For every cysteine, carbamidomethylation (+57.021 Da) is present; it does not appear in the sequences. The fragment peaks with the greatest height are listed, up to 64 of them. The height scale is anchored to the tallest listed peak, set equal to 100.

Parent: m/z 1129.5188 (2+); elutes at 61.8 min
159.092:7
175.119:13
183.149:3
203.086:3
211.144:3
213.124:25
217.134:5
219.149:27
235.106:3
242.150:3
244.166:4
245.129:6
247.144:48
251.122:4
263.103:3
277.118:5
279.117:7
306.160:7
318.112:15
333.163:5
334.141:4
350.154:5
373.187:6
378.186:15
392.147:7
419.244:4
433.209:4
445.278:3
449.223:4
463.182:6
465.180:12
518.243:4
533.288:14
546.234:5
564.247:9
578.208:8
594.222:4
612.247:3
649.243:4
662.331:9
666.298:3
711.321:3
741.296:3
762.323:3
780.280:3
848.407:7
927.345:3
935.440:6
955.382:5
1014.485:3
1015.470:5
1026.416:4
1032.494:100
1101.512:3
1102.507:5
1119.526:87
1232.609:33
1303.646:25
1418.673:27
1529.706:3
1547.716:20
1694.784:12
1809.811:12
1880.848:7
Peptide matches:
#1 VFMADFEDALSPSWENLMR: firm
Modifications: none
Molecular formula: C101H148N24O31S2
Error: +2.1 ppm
Share of listed intensity explained: 85%
Backbone bonds with an ion: 17 of 18
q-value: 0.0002
Protein: Malate synthase (MLS, Q9LZC3)
Location: 123-141
Neutral mass: 2257.023 Da
Labelled peaks:
y8	1032.49
y9	1119.53
b2	247.14
y10	1232.61
a2	219.15
y12	1418.67
y11	1303.65
y13	1547.72
int MAD	318.11
b3	378.19
y4	533.29
y1	175.12
int FMAD	465.18
y14	1694.78
y15	1809.81
b5	564.25
y5	662.33
y2	306.16
int FM	279.12
int DFE	392.15
y16	1880.85
imm W	159.09
y6	848.41
y7	935.44
int ADFE	463.18
b5-H2O	546.23
y8-NH3	1015.47
y9-NH3	1102.51
int FMA	350.15
b8	955.38
int FE	277.12
b9	1026.42
y3	419.24
b4	449.22
int FM-CO	251.12
int ADF	334.14
b6	711.32
y9-H2O	1101.51
int MA	203.09
int DF-CO	235.11
int DF	263.10
y8-H2O	1014.49
y13-H2O	1529.71

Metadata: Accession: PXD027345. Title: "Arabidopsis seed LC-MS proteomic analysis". Source species: Arabidopsis thaliana. Conditions of this sample: strain: Columbia-0; material: germinating seeds; genotype: wild type; extract: total protein, chloroform/methanol precipitation, tryptic digest. enzyme=trypsin. The spectra come from Q Exactive HF, and fragmentation was by HCD.